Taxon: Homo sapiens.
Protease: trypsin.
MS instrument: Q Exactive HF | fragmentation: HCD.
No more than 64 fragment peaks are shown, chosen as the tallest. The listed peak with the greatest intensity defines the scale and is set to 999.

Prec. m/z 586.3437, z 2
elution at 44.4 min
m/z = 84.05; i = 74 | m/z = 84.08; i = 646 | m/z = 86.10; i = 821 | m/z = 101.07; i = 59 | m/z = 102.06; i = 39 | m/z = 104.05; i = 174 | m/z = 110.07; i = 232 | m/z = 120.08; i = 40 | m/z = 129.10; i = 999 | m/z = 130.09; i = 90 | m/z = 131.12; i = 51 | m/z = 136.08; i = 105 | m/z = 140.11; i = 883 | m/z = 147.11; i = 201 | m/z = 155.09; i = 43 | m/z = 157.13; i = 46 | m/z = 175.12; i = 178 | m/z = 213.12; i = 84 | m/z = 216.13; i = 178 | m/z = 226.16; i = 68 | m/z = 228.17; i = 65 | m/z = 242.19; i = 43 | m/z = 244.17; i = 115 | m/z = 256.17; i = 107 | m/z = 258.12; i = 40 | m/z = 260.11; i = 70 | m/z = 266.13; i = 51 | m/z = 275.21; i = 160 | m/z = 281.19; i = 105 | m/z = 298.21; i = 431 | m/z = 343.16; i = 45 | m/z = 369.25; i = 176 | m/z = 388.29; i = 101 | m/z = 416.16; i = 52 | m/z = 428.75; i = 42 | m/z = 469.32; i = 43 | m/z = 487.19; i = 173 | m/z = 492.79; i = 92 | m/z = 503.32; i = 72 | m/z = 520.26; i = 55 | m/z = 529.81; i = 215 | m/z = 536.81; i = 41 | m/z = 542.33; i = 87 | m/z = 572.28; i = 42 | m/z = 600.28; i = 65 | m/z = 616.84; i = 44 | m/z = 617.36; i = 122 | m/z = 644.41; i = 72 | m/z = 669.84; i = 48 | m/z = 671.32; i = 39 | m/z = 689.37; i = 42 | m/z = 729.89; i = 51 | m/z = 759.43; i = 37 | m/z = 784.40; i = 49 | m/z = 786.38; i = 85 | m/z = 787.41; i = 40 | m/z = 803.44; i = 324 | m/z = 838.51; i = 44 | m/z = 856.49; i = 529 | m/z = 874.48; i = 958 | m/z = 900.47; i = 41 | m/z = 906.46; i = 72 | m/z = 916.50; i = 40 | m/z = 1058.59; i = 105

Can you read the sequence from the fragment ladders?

Precursor m/z 586.3437, charge 2+, neutral mass 1170.673 Da.

Beginning at water plus a proton (19.018), read the y ions from the C-terminus:
y1 147.11: +128.09 = K
y2 275.21: +128.10 = K
y3 388.29: +113.08 = L/I
y4 503.32: +115.03 = D
y5 617.36: +114.04 = N
y6 803.44: +186.08 = W
y7 874.48: +71.04 = A
y ion 1058.59: +184.11 = a gap, perhaps A + L/I
Last y -> MH+ (whole peptide): 113.09 = L/I

b-ion series, N-terminus onward, starting at 1.007 (a proton):
b ion 298.21: +297.20 = a gap, left open
b ion 369.25: +71.04 = A
b ion 784.40: +415.15 = a gap, left open
From: last b ion; to: whole peptide (MH+ - H2O); difference: 369.27 = a gap, left open

That gives L[184.11]AWNDLKK; these steps do not settle the rest. L = Leu or Ile.

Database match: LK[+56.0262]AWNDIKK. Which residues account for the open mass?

184.11 = K[+56.0262] (calculated 184.121)
The whole peptide comes to 1170.676 Da, against 1170.673 measured.

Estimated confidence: good
Annotation:
84.08,Imm-K-NH3
86.10,Imm-L/I
129.10,y1-H2O
130.09,y1-NH3
147.11,y1
275.21,y2
281.19,b2-NH3
298.21,b2
343.16,internal NDI
369.25,b3
388.29,y3
416.16,internal WND
487.19,internal AWND
503.32,y4
529.81,y8++
617.36,y5
784.40,b6
803.44,y6
874.48,y7
1058.59,y8